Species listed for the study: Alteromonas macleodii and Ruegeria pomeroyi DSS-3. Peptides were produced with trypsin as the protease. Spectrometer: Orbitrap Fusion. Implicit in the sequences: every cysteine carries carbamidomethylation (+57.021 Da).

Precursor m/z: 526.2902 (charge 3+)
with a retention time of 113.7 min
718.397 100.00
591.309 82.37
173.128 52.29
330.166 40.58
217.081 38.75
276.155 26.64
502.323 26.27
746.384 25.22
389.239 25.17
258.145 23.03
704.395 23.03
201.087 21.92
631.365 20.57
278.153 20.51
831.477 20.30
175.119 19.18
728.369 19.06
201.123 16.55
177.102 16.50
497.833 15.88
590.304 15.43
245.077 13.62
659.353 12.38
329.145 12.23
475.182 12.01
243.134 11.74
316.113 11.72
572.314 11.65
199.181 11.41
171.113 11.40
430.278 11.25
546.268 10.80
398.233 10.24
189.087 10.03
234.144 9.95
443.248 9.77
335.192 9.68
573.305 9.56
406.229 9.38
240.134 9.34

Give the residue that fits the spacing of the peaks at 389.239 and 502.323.
The observed gap, 113.084, agrees with the residue mass of leucine or isoleucine (L/I), 113.084.

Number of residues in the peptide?
14 residues in total.

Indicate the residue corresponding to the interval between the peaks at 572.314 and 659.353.
Gap of 87.039 observed, consistent with residue mass 87.032 for serine (S).

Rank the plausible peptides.
1. SLKGWSSLSELLEK | 0.99

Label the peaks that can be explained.
- y6, 718.397
- a2, 173.128
- int(LSE), 330.166
- int(SE), 217.081
- y2, 276.155
- y4, 502.323
- b7, 746.384
- y3, 389.239
- y2-H2O, 258.145
- y5, 631.365
- b5-NH3^2, 278.153
- y7, 831.477
- b7-H2O, 728.369
- b2, 201.123
- b6, 659.353
- int(EL), 243.134
- b5, 572.314
- int(SE-CO), 189.087
- int(LSEL), 443.248
Probably co-isolated: EYAELVGLIGQATSK, 3+, precursor 526.95. Ions: y2 234.144, y3 335.192, y4 406.229, y6 591.309, y7 704.395